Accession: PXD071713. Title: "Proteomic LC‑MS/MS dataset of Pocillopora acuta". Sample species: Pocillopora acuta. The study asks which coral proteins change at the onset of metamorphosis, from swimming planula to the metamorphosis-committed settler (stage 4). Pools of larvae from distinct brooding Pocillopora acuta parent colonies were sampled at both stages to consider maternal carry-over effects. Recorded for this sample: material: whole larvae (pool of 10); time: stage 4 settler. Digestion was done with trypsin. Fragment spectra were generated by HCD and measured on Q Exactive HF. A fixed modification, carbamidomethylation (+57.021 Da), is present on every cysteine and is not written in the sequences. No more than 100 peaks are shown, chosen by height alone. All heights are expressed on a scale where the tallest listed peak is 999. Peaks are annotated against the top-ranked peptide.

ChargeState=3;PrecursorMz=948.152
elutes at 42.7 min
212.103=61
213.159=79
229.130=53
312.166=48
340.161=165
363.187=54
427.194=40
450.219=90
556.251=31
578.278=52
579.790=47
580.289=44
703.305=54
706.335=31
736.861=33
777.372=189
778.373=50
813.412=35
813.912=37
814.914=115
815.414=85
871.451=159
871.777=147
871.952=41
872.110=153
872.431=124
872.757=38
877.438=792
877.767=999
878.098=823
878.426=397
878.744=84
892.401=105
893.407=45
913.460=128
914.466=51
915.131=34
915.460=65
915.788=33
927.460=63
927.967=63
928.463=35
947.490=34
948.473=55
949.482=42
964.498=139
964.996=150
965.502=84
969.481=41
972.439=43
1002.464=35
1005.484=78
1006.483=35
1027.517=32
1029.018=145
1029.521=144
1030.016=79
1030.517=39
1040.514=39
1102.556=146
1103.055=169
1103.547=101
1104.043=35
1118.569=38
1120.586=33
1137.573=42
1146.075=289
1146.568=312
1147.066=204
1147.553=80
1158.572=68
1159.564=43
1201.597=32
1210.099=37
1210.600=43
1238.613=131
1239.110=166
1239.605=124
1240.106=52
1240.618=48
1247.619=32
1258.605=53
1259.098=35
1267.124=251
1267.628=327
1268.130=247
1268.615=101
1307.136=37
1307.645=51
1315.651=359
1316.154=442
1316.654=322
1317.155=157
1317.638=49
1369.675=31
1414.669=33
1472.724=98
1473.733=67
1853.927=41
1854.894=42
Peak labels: y23+++ isotope at 877.77, y23+++ 2nd isotope at 878.10, y23+++ at 877.44, y23++ isotope at 1316.15, y23+++ 3rd isotope at 878.43, y23++ at 1315.65, y22++ isotope at 1267.63, y23++ 2nd isotope at 1316.65, y19++ isotope at 1146.57, y19++ at 1146.08, y22++ at 1267.12, y22++ 2nd isotope at 1268.13, y19++ 2nd isotope at 1147.07, y7 at 777.37, y18++ isotope at 1103.06, y21++ isotope at 1239.11, int PGGQ at 340.16, y15++ at 871.45, y23++ 3rd isotope at 1317.16, y16++ isotope at 965.00, y18++ at 1102.56, y17++ at 1029.02, y17++ isotope at 1029.52, y16++ at 964.50, y21++ at 1238.61, y21++ 2nd isotope at 1239.61, y14++ at 814.91, y8 at 892.40, y18++ 2nd isotope at 1103.55, y13 at 1472.72, y4 at 450.22, y14++ isotope at 815.41, y16++ 2nd isotope at 965.50, y17++ 2nd isotope at 1030.02, b2 at 213.16, y9 at 1005.48, y13 isotope at 1473.73, b9 at 915.46, int PGG at 212.10, y3 at 363.19, y22-NH3++ at 1258.61, y21++ 3rd isotope at 1240.11, y5 at 578.28, y7 isotope at 778.37, y8 isotope at 893.41, y20++ isotope at 1210.60, y15++ isotope at 871.95, int PGGQS at 427.19, y17++ 3rd isotope at 1030.52, y10 at 1118.57, y20++ at 1210.10, y9 isotope at 1006.48, y22-NH3++ isotope at 1259.10, y18++ 3rd isotope at 1104.04, y24+++ at 915.13, y13++ at 736.86, y20-NH3++ at 1201.60, y11 at 1247.62, y6 at 706.34
Putative IDs:
1. VLPGGQSFEWLRPQELLDAQQSSEK (prob. 99%)
Modified residues: none; Elemental formula: C126H196N34O41; Theoretical neutral mass: 2841.4297 Da; Share of listed intensity explained: 81%; Bond coverage: 21 of 24; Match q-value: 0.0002; Protein match: Calpain catalytic domain-containing protein (pdam_00019720, A0A3M6TZA6)